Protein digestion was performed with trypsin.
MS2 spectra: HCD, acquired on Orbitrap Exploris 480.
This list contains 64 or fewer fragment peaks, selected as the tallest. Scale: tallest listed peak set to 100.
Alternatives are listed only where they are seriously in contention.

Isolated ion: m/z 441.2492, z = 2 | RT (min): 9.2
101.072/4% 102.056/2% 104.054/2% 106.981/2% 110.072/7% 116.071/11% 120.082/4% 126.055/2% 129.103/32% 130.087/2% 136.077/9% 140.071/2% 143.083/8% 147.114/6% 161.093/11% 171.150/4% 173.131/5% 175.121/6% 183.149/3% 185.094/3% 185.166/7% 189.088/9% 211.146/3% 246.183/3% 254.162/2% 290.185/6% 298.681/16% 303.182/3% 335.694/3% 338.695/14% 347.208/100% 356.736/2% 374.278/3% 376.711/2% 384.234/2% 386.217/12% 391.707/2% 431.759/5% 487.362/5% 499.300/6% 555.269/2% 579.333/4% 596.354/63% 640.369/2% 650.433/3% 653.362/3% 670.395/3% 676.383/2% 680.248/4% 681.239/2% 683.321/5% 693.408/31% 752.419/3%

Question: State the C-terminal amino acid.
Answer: Asparagine [N].

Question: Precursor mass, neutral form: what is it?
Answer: Applying (m/z − 1.00728) × 2 yields 880.484 Da.

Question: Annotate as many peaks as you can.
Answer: 386.217 y3 | 499.300 y4 | 596.354 y5 | 298.681 y5++ | 693.408 y6 | 347.208 y6++ | 189.088 b2 | 579.333 y5-NH3 | 676.383 y6-NH3 | 338.695 y6-NH3++ | 161.093 a2 | 183.149 int PL-CO | 211.146 int PL | 254.162 int PR

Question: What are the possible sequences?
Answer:
* STPPLPRN (0.95)

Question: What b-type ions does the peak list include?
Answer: b2.

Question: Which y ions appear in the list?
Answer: y3, y4, y5 and y6.

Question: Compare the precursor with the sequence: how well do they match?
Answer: Calc. m/z 441.2456, error +8.1 ppm.